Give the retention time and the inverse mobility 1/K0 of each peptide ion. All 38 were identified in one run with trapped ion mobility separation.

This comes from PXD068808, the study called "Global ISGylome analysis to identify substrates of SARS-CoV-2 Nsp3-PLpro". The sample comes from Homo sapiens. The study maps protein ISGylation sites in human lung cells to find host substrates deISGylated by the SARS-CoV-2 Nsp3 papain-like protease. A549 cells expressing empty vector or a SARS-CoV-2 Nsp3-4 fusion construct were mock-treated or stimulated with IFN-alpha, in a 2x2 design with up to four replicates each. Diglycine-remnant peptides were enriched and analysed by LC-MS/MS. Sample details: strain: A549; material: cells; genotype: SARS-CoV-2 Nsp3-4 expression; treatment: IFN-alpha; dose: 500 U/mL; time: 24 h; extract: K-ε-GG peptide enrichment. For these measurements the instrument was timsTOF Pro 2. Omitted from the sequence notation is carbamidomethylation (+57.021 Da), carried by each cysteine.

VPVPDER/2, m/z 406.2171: 20.6 min, 1/K0 0.741
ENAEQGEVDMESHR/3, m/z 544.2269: 20.1 min, 1/K0 0.793
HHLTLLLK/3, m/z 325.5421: 27.3 min, 1/K0 0.706
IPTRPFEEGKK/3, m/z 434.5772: 20.4 min, 1/K0 0.713
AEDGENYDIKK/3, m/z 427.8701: 18.2 min, 1/K0 0.718
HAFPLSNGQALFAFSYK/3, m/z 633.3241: 42.8 min, 1/K0 0.882
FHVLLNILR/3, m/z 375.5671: 40.6 min, 1/K0 0.738
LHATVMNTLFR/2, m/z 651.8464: 35.2 min, 1/K0 0.908
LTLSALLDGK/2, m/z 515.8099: 41.2 min, 1/K0 0.825
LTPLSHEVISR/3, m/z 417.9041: 26.8 min, 1/K0 0.741
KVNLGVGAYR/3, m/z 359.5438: 25.0 min, 1/K0 0.713
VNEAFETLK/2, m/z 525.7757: 30.7 min, 1/K0 0.848
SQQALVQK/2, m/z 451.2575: 17.2 min, 1/K0 0.766
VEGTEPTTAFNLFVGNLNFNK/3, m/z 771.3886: 50.6 min, 1/K0 0.967
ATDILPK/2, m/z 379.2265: 25.0 min, 1/K0 0.712
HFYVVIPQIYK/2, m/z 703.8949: 40.3 min, 1/K0 0.985
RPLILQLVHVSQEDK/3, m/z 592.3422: 36.5 min, 1/K0 0.856
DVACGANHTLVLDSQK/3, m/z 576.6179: 26.8 min, 1/K0 0.824
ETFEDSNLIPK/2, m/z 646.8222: 34.2 min, 1/K0 0.922
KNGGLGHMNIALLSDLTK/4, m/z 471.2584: 39.7 min, 1/K0 0.779
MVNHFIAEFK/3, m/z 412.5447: 32.7 min, 1/K0 0.763
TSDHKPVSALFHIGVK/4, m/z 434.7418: 30.9 min, 1/K0 0.741
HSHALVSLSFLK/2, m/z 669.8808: 35.1 min, 1/K0 0.954
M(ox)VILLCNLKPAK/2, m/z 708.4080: 33.6 min, 1/K0 0.979
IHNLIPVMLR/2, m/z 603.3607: 37.9 min, 1/K0 0.882
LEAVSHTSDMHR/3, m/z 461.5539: 17.5 min, 1/K0 0.737
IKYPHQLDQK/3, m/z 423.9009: 20.6 min, 1/K0 0.726
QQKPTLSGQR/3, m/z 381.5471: 15.2 min, 1/K0 0.710
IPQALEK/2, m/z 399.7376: 22.4 min, 1/K0 0.737
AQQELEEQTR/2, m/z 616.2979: 18.0 min, 1/K0 0.878
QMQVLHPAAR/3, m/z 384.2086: 22.1 min, 1/K0 0.746
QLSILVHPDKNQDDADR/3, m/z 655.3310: 27.4 min, 1/K0 0.831
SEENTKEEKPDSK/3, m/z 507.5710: 11.6 min, 1/K0 0.793
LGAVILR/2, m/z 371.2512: 31.3 min, 1/K0 0.733
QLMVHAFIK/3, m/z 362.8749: 32.4 min, 1/K0 0.727
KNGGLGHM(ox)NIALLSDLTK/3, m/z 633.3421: 35.2 min, 1/K0 0.827
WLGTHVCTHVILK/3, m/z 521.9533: 30.6 min, 1/K0 0.801
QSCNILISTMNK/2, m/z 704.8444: 33.0 min, 1/K0 0.963